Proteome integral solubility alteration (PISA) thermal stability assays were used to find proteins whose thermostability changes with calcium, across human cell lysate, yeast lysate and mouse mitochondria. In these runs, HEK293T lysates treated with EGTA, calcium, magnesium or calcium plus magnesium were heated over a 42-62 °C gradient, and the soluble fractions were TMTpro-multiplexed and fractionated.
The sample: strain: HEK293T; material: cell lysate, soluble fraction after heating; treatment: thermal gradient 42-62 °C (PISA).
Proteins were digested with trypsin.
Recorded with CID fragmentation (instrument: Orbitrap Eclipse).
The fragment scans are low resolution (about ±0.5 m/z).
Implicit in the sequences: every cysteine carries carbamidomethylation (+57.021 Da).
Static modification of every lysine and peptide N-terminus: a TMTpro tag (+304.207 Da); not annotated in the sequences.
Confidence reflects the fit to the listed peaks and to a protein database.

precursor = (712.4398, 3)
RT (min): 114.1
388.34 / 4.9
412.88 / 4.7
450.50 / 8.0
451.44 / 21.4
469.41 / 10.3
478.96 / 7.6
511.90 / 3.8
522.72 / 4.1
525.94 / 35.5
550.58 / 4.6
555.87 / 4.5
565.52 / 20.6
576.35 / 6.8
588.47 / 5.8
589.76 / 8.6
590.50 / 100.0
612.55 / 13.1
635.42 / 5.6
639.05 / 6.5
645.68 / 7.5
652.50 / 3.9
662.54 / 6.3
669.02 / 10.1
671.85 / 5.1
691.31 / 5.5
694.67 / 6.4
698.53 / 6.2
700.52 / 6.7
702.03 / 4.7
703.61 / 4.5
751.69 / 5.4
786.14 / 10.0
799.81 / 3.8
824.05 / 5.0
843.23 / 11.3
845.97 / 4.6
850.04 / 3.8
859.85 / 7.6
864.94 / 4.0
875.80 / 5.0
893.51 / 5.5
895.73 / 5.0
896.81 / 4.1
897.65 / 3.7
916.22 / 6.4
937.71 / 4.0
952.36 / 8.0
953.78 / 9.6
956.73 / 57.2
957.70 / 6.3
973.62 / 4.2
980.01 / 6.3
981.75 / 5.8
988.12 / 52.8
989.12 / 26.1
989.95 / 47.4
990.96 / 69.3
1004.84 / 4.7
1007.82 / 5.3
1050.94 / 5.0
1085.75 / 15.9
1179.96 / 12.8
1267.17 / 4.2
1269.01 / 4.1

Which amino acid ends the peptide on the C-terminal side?
K, that is, lysine.

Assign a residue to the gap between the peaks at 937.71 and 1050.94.
That is a gap of 113.23, so it matches leucine or isoleucine (L/I) (residue mass 113.08).

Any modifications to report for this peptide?
The answer is no.

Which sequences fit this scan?
SKLIEPFFNK, probability 0.99

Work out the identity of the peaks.
590.50 is b5(2+), 956.73 is y5, 525.94 is b4(2+), 451.44 is y1, 565.52 is y2, 1085.75 is y6, 1179.96 is b5, 843.23 is b9(2+), 469.41 is b3(2+), 786.14 is b8(2+), 478.96 is y5(2+), 639.05 is b6(2+), 957.70 is y5+i, 1050.94 is b4, 412.88 is b2(2+), 937.71 is b3

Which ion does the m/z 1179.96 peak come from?
m/z 1179.96 is assigned as b5, that is, the first 5 residues (SKLIE), charge 1+.

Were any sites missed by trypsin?
The enzyme failed to cut after K2, giving a count of 1.

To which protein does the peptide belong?
Poly(A)-specific ribonuclease PARN (PARN, O95453), residues 412 to 421.